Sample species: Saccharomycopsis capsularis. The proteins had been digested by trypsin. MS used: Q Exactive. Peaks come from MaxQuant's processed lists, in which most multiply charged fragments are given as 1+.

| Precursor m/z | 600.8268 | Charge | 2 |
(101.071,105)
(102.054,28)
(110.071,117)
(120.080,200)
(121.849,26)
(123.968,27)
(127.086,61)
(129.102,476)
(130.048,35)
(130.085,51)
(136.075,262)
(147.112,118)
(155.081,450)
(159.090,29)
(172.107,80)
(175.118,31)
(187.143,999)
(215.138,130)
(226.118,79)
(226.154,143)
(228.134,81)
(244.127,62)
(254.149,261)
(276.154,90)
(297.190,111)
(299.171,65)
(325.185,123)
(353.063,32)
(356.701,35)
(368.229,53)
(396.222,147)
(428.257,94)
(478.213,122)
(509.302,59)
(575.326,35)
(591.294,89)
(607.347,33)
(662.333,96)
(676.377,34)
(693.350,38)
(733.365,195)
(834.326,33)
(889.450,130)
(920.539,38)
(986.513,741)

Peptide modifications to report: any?
Yes: deamidation on Q12.

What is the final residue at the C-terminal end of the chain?
Q (glutamine).

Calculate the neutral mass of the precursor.
Subtract 1.00728 from the m/z and multiply the result by 2: 1199.639 Da.

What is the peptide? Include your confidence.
{"TLPGVAALSDKQ[+0.9840]": "99%"}

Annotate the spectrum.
{"int(PG-CO)": 127.086, "y1-H2O": 130.048, "int(PG)": 155.081, "a2": 187.143, "b2": 215.138, "int(GVA)": 228.134, "int(DK)": 244.127, "int(PGV)": 254.149, "y2": 276.154, "int(GVAA)": 299.171, "int(PGVA)": 325.185, "int(PGVAA)": 396.222, "y4": 478.213, "int(PGVAAL)": 509.302, "y5": 591.294, "y6": 662.333, "y7": 733.365, "y9": 889.450, "y10": 986.513}

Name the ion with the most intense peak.
The ion a2 gives the peak at m/z 187.143; it corresponds to the first 2 residues (TL), charge 1+, minus CO.